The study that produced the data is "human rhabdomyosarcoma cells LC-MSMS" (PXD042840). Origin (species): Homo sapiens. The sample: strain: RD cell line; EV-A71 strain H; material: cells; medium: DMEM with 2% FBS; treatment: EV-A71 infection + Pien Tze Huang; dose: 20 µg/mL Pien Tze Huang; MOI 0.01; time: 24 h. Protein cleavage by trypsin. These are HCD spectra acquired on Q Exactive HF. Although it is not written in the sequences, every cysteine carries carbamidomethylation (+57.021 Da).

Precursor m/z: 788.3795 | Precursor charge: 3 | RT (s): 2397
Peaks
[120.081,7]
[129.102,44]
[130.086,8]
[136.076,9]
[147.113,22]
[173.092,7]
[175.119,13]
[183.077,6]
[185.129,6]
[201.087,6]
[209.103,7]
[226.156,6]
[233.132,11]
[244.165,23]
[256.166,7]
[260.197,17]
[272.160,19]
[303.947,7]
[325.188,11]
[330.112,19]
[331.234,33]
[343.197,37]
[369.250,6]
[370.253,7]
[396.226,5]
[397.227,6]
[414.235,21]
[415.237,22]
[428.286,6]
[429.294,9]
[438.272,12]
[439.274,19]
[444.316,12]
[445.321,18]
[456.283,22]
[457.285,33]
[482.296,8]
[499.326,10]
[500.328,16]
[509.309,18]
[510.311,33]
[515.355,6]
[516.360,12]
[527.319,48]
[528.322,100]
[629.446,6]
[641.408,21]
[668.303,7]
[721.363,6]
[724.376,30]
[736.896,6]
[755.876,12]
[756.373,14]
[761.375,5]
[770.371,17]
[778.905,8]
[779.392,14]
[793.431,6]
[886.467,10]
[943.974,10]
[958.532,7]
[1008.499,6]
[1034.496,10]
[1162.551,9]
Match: EAM(+15.99)EDGEIDGN(+0.98)KVTLDWAKPK - 0.85
Theoretical neutral mass: 2362.0999 Da | Share of listed intensity explained: 19% | Bond coverage: 9 of 20 | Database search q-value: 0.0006 | Source protein: Nucleolin (NCL, P19338) | Organism: Homo sapiens | Residues the ladder does not order: E1-A2, G6-E7, D9-V13, T14-K19
Explained peaks: y(1)-H2O = 129.102, y(1)-NH3 = 130.086, y(1) = 147.113, a(2) = 173.092, b(2)-H2O = 183.077, b(2) = 201.087, y(2)-H2O = 226.156, y(2) = 244.165, b(3)-H2O = 330.112, y(13)++ = 736.896, y(14)++ = 793.431, y(16)++ = 886.467, y(17)++ = 943.974, y(8) = 958.532, y(18)++ = 1008.499